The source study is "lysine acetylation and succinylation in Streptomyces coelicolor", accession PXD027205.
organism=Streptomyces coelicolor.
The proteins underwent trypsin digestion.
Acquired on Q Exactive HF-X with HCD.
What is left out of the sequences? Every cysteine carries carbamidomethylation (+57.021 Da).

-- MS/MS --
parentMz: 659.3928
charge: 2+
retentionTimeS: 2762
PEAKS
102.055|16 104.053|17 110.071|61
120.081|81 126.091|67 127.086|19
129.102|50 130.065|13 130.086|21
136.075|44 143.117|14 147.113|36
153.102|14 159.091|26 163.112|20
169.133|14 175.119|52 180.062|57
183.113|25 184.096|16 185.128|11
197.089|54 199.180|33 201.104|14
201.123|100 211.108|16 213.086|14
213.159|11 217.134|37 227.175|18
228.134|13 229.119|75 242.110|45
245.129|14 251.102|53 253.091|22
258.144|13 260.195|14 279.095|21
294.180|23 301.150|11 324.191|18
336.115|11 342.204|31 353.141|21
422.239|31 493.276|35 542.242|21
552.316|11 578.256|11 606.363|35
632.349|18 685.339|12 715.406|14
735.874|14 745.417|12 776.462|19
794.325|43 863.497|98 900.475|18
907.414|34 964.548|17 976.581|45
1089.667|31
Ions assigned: 147.113 y1, 294.180 y2, 422.239 y4, 493.276 y5, 606.363 y6, 776.462 y7, 863.497 y8, 976.581 y9, 1089.667 y10, 229.119 b2, 342.204 b3, 129.102 y1-18, 130.086 y1-17, 211.108 b2-18, 324.191 b3-18, 102.055 a1, 201.123 a2, 120.081 immonium F, 126.091 immonium K(ac)-17, 143.117 immonium K(ac)
Top candidate: EVLLSK[Acetyl]LAGAFK
How sure: 0.99
Chemical formula: C62H104N14O17; Calculated monoisotopic mass: 1316.7704 Da; Explained intensity: 45%; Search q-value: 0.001; Order taken from the database: E1-V2, G9-A10